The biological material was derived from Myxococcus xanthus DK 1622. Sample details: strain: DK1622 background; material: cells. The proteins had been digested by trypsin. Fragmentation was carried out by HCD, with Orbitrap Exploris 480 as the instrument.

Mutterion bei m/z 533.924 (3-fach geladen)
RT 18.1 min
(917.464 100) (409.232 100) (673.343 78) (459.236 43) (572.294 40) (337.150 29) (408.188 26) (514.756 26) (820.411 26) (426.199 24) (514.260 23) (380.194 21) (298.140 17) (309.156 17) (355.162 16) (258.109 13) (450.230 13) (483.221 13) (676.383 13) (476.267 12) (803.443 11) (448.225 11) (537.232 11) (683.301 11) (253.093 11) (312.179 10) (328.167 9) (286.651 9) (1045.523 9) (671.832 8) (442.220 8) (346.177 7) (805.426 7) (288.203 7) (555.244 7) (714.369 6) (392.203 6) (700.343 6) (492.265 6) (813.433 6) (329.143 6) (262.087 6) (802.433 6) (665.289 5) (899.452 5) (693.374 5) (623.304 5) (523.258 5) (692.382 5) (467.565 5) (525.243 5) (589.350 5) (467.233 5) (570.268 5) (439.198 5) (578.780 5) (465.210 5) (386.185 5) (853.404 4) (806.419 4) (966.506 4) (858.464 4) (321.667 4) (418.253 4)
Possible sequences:
1. EAGPAEQPFTYPHR, probability 99%
Bond coverage: 11 of 13 | From protein: L-lysine 2,3-aminomutase (MXAN_4699, Q1D3A8) | Location: 11-24 | Taxon: Myxococcus xanthus | Cleavage: one end was not made by the enzyme
Ion assignments: b3 at 258.11 | y4²⁺ at 286.65 | PAE internal at 298.14 | y2 at 312.18 | y5-H2O²⁺ at 328.17 | b4-H2O at 337.15 | PFT internal at 346.18 | b4 at 355.16 | y3-NH3 at 392.20 | b5-H2O at 408.19 | y3 at 409.23 | b5 at 426.20 | y11³⁺ at 448.23 | y7-H2O²⁺ at 450.23 | y7²⁺ at 459.24 | y12³⁺ at 467.23 | y12³⁺ M+1 at 467.57 | y8-H2O²⁺ at 514.26 | y8-NH3²⁺ at 514.76 | b6-H2O at 537.23 | b6 at 555.24 | y4 at 572.29 | y9-H2O²⁺ at 578.78 | y10²⁺ at 623.30 | b7-H2O at 665.29 | y11²⁺ at 671.83 | y5 at 673.34 | b7 at 683.30 | y12²⁺ at 700.34 | y6 at 820.41 | y7-H2O at 899.45 | y7 at 917.46 | y8 at 1045.52